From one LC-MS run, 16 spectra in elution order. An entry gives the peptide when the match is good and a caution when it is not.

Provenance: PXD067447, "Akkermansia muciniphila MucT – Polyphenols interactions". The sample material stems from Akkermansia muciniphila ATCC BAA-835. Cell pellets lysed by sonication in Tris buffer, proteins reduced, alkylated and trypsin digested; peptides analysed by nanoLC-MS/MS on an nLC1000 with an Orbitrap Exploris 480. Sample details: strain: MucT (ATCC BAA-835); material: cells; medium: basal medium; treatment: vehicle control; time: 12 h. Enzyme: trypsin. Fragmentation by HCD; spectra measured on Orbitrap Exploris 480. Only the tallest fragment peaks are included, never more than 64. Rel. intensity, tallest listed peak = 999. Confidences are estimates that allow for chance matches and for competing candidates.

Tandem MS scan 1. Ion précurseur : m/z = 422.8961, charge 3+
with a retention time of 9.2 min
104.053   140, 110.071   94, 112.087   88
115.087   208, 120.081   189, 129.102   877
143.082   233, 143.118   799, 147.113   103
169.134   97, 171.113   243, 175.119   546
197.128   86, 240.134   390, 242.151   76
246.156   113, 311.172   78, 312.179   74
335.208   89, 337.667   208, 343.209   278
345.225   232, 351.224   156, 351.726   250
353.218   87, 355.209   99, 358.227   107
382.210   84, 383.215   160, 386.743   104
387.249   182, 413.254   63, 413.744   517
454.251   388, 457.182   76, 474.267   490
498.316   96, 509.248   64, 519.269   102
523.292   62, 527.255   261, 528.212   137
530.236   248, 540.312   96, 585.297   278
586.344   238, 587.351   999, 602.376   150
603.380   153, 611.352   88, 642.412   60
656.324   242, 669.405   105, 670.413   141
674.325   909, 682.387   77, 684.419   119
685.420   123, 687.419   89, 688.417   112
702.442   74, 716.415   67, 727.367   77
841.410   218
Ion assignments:
y1	175.119
y2	312.179
y3	383.215
y4	454.251
y5	585.297
y6	656.324
y7	727.367
y8	841.410
y10^2	519.269
b5	540.312
b6	611.352
b7	682.387
b5-NH3	523.292
immonium M	104.053
immonium H	110.071
immonium R-NH3	112.087
Candidate peptides:
* KTPVNAAMAAHR	confident
Chemical formula: C53H91N19O15S
Calculated mass: 1265.6663 Da
Precursor mass error: +0.2 ppm
Bond coverage: 9 of 11
Stretches of unproven order: K1-T2, P3-V4

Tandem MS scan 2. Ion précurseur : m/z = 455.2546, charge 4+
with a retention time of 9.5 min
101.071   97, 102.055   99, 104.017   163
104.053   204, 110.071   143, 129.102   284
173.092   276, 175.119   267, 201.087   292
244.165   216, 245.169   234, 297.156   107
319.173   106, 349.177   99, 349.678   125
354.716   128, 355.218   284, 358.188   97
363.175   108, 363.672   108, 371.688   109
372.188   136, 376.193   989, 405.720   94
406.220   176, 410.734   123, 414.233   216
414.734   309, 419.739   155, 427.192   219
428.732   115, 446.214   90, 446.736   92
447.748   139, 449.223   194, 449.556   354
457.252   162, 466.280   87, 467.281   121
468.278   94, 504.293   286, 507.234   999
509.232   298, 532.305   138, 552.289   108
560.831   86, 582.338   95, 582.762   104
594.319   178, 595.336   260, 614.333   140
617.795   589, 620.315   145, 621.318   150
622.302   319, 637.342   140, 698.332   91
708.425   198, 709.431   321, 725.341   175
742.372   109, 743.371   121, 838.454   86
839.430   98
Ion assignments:
y1	175.119
y5	637.342
y5^2	319.173
y7^2	447.748
y8^2	504.293
y9^2	560.831
b7	698.332
y5-NH3	620.315
immonium Q	101.071
immonium E	102.055
immonium H	110.071
Candidate peptides:
* NRGAQGNIITRHPVER	fairly confident
Chemical formula: C75H128N30O23
Calculated mass: 1816.9769 Da
Precursor mass error: +6.8 ppm
Bond coverage: 5 of 15
Stretches of unproven order: N1-N7, T10-R11, H12-E15

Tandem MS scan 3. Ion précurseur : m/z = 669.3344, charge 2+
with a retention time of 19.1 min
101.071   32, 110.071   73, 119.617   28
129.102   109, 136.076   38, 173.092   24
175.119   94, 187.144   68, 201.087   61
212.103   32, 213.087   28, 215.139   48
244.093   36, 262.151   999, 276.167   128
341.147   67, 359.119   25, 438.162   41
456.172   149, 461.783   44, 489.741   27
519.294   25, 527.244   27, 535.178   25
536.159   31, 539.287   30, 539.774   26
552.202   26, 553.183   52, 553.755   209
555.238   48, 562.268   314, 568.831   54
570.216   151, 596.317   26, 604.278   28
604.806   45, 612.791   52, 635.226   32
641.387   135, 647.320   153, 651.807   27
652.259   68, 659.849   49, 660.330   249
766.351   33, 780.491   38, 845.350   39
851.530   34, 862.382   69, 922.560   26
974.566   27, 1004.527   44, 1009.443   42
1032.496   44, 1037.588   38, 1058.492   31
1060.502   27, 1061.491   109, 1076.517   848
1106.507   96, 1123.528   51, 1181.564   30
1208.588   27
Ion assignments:
y1	175.119
y2	262.151
y9	1123.528
y9^2	562.268
y10^2	612.791
b2	215.139
b9	1076.517
y6-NH3	766.351
y8-NH3	1009.443
y9-NH3	1106.507
y9-NH3^2	553.755
y10-NH3^2	604.278
a2	187.144
parent-H2O^2	660.330
immonium Y	136.076
Candidate peptides:
* LTPGWYRSDSR	fairly confident
Chemical formula: C59H88N18O18
Calculated mass: 1336.6524 Da
Precursor mass error: +1.4 ppm
Bond coverage: 4 of 10
Stretches of unproven order: P3-D9

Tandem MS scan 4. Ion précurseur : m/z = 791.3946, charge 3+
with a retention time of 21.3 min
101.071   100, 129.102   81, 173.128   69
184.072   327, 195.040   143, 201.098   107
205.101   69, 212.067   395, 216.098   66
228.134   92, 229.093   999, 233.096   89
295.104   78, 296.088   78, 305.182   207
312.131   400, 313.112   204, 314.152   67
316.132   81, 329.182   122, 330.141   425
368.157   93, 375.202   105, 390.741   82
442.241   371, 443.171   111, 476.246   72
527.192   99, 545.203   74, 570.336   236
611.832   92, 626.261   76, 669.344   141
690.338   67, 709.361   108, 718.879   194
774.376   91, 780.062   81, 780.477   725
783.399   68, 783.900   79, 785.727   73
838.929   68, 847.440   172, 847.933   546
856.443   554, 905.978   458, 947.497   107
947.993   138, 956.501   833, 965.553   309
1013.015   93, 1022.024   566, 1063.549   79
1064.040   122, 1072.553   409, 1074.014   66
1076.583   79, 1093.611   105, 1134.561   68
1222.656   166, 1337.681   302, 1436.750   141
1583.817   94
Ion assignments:
y3	305.182
y4	442.241
y5	570.336
y7	780.477
y7^2	390.741
y9	965.553
y10	1093.611
y11	1222.656
y11^2	611.832
y12	1337.681
y12^2	669.344
y13	1436.750
y13^2	718.879
y14	1583.817
y15^2	856.443
y16^2	905.978
y17^2	956.501
y18^2	1022.024
y19^2	1072.553
b2	229.093
b3	330.141
y1-H2O	129.102
y10-NH3	1076.583
y14-NH3^2	783.900
y15-H2O^2	847.440
y15-NH3^2	847.933
y17-H2O^2	947.497
y17-NH3^2	947.993
y18-H2O^2	1013.015
y19-H2O^2	1063.549
y19-NH3^2	1064.040
b2-NH3	212.067
b3-H2O	312.131
b3-NH3	313.112
b4-H2O	443.171
b5-NH3	545.203
a2	201.098
parent-NH3^3	785.727
internal TM-CO	205.101
internal NT	216.098
internal VQ	228.134
internal TM	233.096
internal TVQ	329.182
internal VQF	375.202
immonium Q	101.071
Candidate peptides:
* NNTMTVQFVDEQGQPIKHSAK	confident
Chemical formula: C101H162N30O34S
Calculated mass: 2371.1590 Da
Precursor mass error: +1.2 ppm
Bond coverage: 15 of 20
Stretches of unproven order: G13-Q14, P15-I16, S19-K21

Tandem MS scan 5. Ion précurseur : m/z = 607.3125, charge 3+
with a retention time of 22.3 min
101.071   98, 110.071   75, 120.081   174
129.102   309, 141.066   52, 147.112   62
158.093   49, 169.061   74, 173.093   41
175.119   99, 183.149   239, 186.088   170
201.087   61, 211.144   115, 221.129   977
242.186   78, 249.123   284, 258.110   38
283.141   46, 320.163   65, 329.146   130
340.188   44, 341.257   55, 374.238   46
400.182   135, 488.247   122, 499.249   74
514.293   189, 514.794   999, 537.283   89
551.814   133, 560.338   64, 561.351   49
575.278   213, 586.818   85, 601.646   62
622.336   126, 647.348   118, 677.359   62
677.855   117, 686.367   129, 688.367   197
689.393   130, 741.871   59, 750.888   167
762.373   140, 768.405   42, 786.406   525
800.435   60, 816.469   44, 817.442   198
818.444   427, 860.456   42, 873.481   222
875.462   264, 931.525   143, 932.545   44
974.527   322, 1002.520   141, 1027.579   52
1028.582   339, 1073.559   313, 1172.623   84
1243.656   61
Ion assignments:
y1	175.119
y4	488.247
y5	575.278
y6	688.367
y8	873.481
y9	1002.520
y10	1073.559
y10^2	537.283
y11	1172.623
y11^2	586.818
y12	1243.656
y12^2	622.336
y13^2	686.367
y14^2	750.888
y15^2	786.406
b2	249.123
b3	320.163
y1-NH3	158.093
y13-H2O^2	677.359
y13-NH3^2	677.855
a2	221.129
internal AE-CO	173.093
internal AE	201.087
internal KI	242.186
internal EQ	258.110
internal AEQ	329.146
internal AEQA	400.182
immonium Q	101.071
immonium F	120.081
Candidate peptides:
* TFAEQAVAEGKISPSER	confident
Chemical formula: C78H126N22O28
Calculated mass: 1818.9112 Da
Precursor mass error: +2.5 ppm
Bond coverage: 12 of 16
Stretches of unproven order: T1-F2, G10-K11, P14-E16
Another precursor seems to contribute: ANPIEQSVNLK, 2+, precursor 606.83. Ions: y1 147.112, b2 186.088, b3 283.141, y3 374.238, y5 560.338, y7 817.442, y9 1027.579

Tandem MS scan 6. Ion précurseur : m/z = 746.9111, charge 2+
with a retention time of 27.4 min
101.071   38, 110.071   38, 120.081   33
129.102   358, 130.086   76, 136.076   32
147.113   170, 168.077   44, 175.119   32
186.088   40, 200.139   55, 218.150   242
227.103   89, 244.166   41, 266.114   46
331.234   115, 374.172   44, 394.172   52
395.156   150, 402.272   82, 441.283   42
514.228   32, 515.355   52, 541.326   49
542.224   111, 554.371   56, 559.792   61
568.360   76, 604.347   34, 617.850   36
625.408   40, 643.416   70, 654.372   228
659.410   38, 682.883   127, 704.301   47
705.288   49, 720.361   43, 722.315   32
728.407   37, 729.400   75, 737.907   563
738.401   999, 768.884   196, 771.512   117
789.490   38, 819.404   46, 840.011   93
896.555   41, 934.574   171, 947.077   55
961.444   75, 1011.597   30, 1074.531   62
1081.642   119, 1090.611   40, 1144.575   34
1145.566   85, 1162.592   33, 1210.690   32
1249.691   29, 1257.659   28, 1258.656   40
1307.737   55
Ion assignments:
y1	147.113
y2	218.150
y3	331.234
y4	402.272
y5	515.355
y6	643.416
y7	771.512
y8	934.574
y9	1081.642
y9^2	541.326
y10	1210.690
y11	1307.737
y11^2	654.372
y12^2	682.883
b2	186.088
b6	722.315
b10	1162.592
y1-H2O	129.102
y1-NH3	130.086
y2-H2O	200.139
b2-H2O	168.077
b3-NH3	266.114
b4-H2O	394.172
b4-NH3	395.156
b5-NH3	542.224
b6-H2O	704.301
b6-NH3	705.288
b8-NH3	961.444
b9-NH3	1074.531
b10-H2O	1144.575
b10-NH3	1145.566
b11-H2O	1257.659
b11-NH3	1258.656
a1	101.071
parent-H2O^2	737.907
parent-NH3^2	738.401
internal PE	227.103
internal PEF	374.172
internal KQLA	441.283
immonium F	120.081
immonium Y	136.076
Candidate peptides:
* QGPEFYKQLALAK	confident
Chemical formula: C70H109N17O19
Calculated mass: 1491.8086 Da
Precursor mass error: -0.6 ppm
Bond coverage: 12 of 12
Stretches of unproven order: none

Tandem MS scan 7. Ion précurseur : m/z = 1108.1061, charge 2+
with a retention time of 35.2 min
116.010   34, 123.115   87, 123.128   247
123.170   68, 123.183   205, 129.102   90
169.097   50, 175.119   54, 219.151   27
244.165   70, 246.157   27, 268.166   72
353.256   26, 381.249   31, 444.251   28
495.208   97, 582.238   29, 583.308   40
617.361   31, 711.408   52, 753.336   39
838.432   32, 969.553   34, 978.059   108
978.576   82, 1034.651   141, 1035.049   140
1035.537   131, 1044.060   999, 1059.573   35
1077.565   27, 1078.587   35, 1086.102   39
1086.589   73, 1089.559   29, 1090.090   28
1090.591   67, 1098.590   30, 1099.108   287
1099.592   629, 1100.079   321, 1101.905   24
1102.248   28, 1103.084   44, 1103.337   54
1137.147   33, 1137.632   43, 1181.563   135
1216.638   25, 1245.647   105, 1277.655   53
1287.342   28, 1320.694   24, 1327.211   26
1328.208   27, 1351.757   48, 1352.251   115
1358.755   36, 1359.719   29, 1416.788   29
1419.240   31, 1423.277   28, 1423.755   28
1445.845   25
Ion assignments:
y8	1034.651
y16^2	978.059
b6	753.336
b10	1181.563
b17^2	1035.049
y1-H2O	129.102
y12-NH3	1445.845
y16-NH3^2	969.553
parent-H2O^2	1099.108
parent-NH3^2	1099.592
Candidate peptides:
* MENQHLSLLDRVYTVLRK	tentative

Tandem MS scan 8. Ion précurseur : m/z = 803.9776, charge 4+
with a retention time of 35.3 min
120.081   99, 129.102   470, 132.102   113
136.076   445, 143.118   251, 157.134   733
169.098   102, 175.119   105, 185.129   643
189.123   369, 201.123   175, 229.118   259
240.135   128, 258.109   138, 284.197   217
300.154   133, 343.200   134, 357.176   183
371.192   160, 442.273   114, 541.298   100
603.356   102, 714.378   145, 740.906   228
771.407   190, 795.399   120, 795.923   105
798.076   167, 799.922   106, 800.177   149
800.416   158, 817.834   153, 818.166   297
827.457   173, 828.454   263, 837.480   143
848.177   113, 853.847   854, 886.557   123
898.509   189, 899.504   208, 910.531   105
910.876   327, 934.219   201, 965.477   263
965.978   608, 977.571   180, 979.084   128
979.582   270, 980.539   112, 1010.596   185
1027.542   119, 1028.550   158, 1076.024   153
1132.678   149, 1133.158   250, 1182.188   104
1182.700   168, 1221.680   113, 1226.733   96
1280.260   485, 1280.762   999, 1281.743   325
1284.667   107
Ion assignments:
y11	1221.680
y15^2	837.480
y18^2	979.084
y21^2	1132.678
y24^2	1280.260
y24^3	853.847
y26^3	910.531
y27^3	934.219
b2	185.129
b3	284.197
b6	541.298
b23^2	1182.188
y1-H2O	129.102
a2	157.134
internal EAG	258.109
internal VEA	300.154
internal VEAG	357.176
internal EAGI	371.192
immonium Y	136.076
y18^2+i	979.582
b23^2+i	1182.700
y24^2+i	1280.762
Candidate peptides:
* AIVEAGIPVVGHIGLLPQKVLEEGGYKIKGK	fairly confident
Chemical formula: C149H250N38O40
Calculated mass: 3211.8697 Da
Precursor mass error: +3.6 ppm
Bond coverage: 11 of 30
Stretches of unproven order: A1-I2, P8-V10, G11-I13, G14-L16, P17-V20, L21-E23, G24-K31

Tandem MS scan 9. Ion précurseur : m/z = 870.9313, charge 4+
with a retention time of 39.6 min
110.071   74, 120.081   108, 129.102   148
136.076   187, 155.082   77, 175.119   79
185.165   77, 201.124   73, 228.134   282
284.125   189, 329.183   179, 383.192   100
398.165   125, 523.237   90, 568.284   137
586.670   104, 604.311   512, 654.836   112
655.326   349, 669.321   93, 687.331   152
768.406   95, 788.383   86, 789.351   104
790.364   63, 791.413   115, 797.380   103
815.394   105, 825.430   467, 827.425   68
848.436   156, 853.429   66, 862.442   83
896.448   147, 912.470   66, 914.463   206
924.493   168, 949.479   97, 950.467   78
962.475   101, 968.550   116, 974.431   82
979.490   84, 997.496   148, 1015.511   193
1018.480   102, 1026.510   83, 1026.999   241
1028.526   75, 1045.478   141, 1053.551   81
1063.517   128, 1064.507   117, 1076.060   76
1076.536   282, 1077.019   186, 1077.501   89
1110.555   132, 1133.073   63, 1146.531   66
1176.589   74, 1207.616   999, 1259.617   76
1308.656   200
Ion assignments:
y1	175.119
y4	568.284
y5	655.326
y6	768.406
y7	825.430
y8	924.493
y9	1053.551
y10	1110.555
y11	1207.616
y11^2	604.311
y12	1308.656
y12^2	654.836
b2	228.134
b3	329.183
b9	815.394
b10	914.463
b11	1015.511
y19-NH3^2	1026.510
b9-H2O	797.380
b10-H2O	896.448
b11-H2O	997.496
internal PG	155.082
internal TV	201.124
internal PGE	284.125
internal PGEV	383.192
internal PNGE	398.165
immonium Y	136.076
Candidate peptides:
* VQTPSGGSTVTPNGEIYDGQALTPGEVGISYVMR	fairly confident
Chemical formula: C150H238N40O53S
Calculated mass: 3479.6879 Da
Precursor mass error: +2.4 ppm
Bond coverage: 15 of 33
Stretches of unproven order: V1-Q2, P4-T9, P12-L22, Y31-M33
Another precursor seems to contribute: GSDSLVEALRMDSSVNTGGDMLLSR, 3+, precursor 870.76. Ions: y7 791.413, y8 848.436, y9 949.479, y10 1063.517

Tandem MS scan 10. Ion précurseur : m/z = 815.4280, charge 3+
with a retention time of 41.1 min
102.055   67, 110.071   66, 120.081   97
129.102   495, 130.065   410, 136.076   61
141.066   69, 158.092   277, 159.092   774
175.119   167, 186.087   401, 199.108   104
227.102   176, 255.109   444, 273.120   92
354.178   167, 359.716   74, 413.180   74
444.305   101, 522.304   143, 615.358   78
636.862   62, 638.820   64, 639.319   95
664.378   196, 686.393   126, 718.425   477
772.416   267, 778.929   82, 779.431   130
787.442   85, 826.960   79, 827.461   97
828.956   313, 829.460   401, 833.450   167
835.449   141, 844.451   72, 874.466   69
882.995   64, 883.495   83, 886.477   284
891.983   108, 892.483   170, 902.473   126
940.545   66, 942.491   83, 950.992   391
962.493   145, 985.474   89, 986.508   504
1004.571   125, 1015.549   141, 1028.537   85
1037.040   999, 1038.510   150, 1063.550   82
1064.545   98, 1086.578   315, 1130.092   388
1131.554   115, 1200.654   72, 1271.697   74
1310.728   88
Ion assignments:
y1	175.119
y3	444.305
y11^2	664.378
y13^2	772.416
y14^2	828.956
y15^2	886.477
y16^2	950.992
y17^2	986.508
y18^2	1037.040
y19^2	1086.578
y20^2	1130.092
b2	186.087
b3	273.120
y11-NH3	1310.728
b3-H2O	255.109
b4-H2O	354.178
a2	158.092
internal EP-CO	199.108
internal EP	227.102
immonium E	102.055
immonium W	159.092
y14^2+i	829.460
Candidate peptides:
* NASVTAEDISEPLTWISADRIR	fairly confident
Chemical formula: C105H170N30O37
Calculated mass: 2443.2343 Da
Precursor mass error: +11.4 ppm
Bond coverage: 11 of 21
Stretches of unproven order: N1-A2, S10-E11, P12-D19, R20-I21
Another precursor seems to contribute: VKNIVRELNNEKVDILEWTEDPVTFVR, 4+, precursor 814.69. Ions: y4 522.304, y6 718.425, y7 833.450, y8 962.493, y9 1063.550

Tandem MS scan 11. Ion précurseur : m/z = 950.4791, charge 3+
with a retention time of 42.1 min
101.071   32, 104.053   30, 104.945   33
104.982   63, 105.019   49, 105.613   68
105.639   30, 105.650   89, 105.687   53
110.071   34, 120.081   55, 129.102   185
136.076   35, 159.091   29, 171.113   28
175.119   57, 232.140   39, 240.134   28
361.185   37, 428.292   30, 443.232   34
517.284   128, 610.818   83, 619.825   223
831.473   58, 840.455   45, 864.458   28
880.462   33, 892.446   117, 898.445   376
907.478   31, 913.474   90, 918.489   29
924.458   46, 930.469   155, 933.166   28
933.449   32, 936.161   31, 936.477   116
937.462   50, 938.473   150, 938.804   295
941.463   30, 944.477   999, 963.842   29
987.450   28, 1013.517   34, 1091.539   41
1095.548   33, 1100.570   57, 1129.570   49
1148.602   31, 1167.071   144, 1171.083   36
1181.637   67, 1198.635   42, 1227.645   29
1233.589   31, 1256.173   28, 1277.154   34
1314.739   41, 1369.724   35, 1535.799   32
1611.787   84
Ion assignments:
y1	175.119
y2	232.140
y3	361.185
y4	517.284
y9	1181.637
y10^2	619.825
y23^3	898.445
b15	1611.787
b21^2	1167.071
y10-H2O^2	610.818
b20-H2O^2	1100.570
a2	129.102
parent-H2O^3	944.477
immonium M	104.053
immonium F	120.081
immonium Y	136.076
Candidate peptides:
* GVGMGRDYTIFSLVDGRVFFDREGR	fairly confident
Chemical formula: C126H193N37O37S
Calculated mass: 2848.4079 Da
Precursor mass error: +2.7 ppm
Bond coverage: 7 of 24
Stretches of unproven order: G1-V2, G3-D15, R17-D21

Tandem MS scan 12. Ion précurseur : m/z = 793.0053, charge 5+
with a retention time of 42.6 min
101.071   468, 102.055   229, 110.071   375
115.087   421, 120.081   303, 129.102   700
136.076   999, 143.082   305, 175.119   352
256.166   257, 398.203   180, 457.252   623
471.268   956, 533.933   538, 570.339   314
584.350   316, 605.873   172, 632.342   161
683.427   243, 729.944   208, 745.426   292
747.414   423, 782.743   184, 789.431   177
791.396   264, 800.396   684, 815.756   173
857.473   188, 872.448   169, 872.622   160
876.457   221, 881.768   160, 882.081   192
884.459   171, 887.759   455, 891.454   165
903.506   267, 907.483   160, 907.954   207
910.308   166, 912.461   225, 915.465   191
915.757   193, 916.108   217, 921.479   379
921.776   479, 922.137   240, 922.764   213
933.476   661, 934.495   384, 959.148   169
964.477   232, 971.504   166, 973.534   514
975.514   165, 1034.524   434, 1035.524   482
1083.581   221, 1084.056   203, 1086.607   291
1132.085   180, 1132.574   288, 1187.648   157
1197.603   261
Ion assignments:
y1	175.119
y13^2	800.396
y13^3	533.933
y23^3	887.759
b5	632.342
b6	745.426
b8	973.534
b9	1086.607
b20^2	1132.085
y13-H2O^2	791.396
immonium E	102.055
immonium H	110.071
immonium F	120.081
Candidate peptides:
* KFNLEIIDILTPDGHINCPEVPELHGMDRFDARR	tentative

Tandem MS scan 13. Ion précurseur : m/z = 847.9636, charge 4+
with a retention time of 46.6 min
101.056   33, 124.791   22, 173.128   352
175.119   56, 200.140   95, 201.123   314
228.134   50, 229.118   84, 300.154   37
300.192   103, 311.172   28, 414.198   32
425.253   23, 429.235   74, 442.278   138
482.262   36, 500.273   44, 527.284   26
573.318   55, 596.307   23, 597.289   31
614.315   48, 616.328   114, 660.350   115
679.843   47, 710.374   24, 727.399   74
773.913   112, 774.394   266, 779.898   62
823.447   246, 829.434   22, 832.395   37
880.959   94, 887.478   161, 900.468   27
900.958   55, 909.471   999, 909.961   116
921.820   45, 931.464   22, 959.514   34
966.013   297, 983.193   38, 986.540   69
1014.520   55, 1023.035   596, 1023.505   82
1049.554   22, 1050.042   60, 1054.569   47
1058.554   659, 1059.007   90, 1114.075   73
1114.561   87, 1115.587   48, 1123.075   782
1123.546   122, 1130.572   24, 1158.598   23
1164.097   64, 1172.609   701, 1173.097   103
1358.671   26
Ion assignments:
y1	175.119
y10^2	616.328
y24^3	921.820
y25^3	959.514
y26^3	983.193
y28^3	1054.569
b2	228.134
y14-NH3^2	832.395
b3-H2O	311.172
a2	200.140
Candidate peptides:
* NITLALSQEALSLIIKNGYDPQYGARPMRR	tentative
Another precursor seems to contribute: SIVEANIGDVGRFAEVLNSMPAVR, 3+, precursor 848.78. Ions: b2 201.123, b3 300.192, b4 429.235, y4 442.278, b5 500.273, y5 573.318, b6 614.315, y6 660.350, b7 727.399, y7 774.394, y8 887.478, y9 986.540, y10 1115.587

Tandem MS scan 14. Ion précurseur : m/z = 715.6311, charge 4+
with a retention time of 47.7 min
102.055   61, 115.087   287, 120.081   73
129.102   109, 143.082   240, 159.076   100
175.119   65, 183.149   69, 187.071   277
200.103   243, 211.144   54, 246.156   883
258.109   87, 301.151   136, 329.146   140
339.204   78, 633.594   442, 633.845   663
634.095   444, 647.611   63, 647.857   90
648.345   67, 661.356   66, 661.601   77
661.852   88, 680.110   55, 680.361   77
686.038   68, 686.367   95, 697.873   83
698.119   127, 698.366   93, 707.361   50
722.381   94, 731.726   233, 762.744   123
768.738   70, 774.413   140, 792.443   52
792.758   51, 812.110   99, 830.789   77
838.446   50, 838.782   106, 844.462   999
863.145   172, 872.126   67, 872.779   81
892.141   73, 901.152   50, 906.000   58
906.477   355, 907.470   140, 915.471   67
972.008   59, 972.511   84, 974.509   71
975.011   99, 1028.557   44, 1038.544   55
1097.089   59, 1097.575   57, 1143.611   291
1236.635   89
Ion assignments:
y1	175.119
y2	246.156
y6	722.381
y15^2	915.471
y16^2	972.008
y16^3	648.345
y17^2	1028.557
y17^3	686.038
y18^2	1097.089
y18^3	731.726
y19^3	774.413
y20^3	812.110
y21^3	844.462
y23^3	906.477
y23^4	680.110
y24^4	697.873
b2	143.082
b3	200.103
b4	329.146
b23^3	872.126
a2	115.087
a4	301.151
internal GE-CO	159.076
internal PL-CO	183.149
internal GE	187.071
internal PL	211.144
internal AGE	258.109
internal PLQ	339.204
immonium E	102.055
immonium F	120.081
y23^4+i	680.361
y17^3+i	686.367
y24^4+i	698.119
y24^4+2i	698.366
y16^2+i	972.511
Candidate peptides:
* AAGEPLQHLLGVTEFFRRDFLTDAR	confident
Chemical formula: C129H199N37O37
Calculated mass: 2858.4828 Da
Precursor mass error: +4.4 ppm
Bond coverage: 13 of 24
Stretches of unproven order: G11-D19, F20-D23

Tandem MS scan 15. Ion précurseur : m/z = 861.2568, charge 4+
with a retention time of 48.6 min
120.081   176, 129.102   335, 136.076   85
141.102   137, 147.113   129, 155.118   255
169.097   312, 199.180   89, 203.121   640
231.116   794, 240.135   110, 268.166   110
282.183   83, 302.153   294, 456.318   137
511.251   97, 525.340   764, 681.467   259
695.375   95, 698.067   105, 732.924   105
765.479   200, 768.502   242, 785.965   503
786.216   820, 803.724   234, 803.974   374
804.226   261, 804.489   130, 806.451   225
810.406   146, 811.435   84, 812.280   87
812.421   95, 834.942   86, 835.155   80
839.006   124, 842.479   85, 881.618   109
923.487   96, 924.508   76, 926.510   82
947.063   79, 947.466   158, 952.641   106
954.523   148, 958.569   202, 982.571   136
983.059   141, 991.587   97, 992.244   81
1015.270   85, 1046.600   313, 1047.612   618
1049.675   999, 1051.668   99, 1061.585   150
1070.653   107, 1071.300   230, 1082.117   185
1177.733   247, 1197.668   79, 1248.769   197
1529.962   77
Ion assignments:
y1	147.113
y4	456.318
y6	681.467
y7	768.502
y10	1049.675
y10^2	525.340
y12	1177.733
y13	1248.769
y16^2	765.479
y17^2	839.006
y28^3	958.569
y29^3	991.587
y30^3	1015.270
y31^3	1047.612
y31^4	785.965
y32^3	1071.300
y32^4	803.724
b2	231.116
b3	302.153
y1-H2O	129.102
a2	203.121
internal AP-CO	141.102
internal AP	169.097
internal APA	240.135
internal PAV	268.166
internal PAI	282.183
internal PAVNE	511.251
immonium F	120.081
y31^4+i	786.216
y32^4+i	803.974
y32^4+2i	804.226
Candidate peptides:
* VMAPAVNELADIVSKKVFPAIAGAPALSPKPLVK	fairly confident
Chemical formula: C160H269N39O42S
Calculated mass: 3440.9833 Da
Precursor mass error: +4.3 ppm
Bond coverage: 14 of 33
Stretches of unproven order: V1-M2, N7-V17, P19-I21, G23-A24, P25-L27, P29-K30, P31-V33

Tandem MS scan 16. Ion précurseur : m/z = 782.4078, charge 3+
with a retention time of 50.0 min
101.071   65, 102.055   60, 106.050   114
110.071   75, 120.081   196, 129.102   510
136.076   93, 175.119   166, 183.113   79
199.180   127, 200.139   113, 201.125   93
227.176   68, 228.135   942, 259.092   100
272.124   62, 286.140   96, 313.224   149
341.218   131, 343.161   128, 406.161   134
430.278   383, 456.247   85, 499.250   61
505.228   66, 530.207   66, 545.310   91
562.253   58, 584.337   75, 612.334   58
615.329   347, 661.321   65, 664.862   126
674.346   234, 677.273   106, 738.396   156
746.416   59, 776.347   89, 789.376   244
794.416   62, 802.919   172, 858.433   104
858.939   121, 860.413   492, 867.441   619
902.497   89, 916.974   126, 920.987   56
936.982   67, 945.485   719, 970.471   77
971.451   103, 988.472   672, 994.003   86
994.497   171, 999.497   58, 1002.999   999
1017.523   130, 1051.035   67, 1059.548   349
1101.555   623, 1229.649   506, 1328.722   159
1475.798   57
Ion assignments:
y1	175.119
y4	430.278
y5	545.310
y6	674.346
y7	789.376
y8	860.413
y9	988.472
y10	1101.555
y11	1229.649
y11^2	615.329
y12	1328.722
y12^2	664.862
y13	1475.798
y13^2	738.396
y14^2	802.919
y15^2	867.441
y16^2	916.974
y17^2	945.485
y18^2	1002.999
y19^2	1059.548
b3	228.135
b4	341.218
b5	456.247
b7	612.334
y9-NH3	971.451
y15-H2O^2	858.433
y18-H2O^2	994.003
y19-NH3^2	1051.035
a3	200.139
a4	313.224
a7	584.337
internal LL-CO	199.180
internal LL	227.176
internal EE	259.092
internal DGV	272.124
internal LDG	286.140
internal EEF	406.161
internal VEEF	505.228
immonium Q	101.071
immonium E	102.055
immonium F	120.081
y15-H2O^2+i	858.939
y18-H2O^2+i	994.497
Candidate peptides:
* GGLLDGVEEFVKIQADEDGVVR	confident
Chemical formula: C102H165N27O36
Calculated mass: 2344.1911 Da
Precursor mass error: +4.5 ppm
Bond coverage: 17 of 21
Stretches of unproven order: G1-L3, G19-V21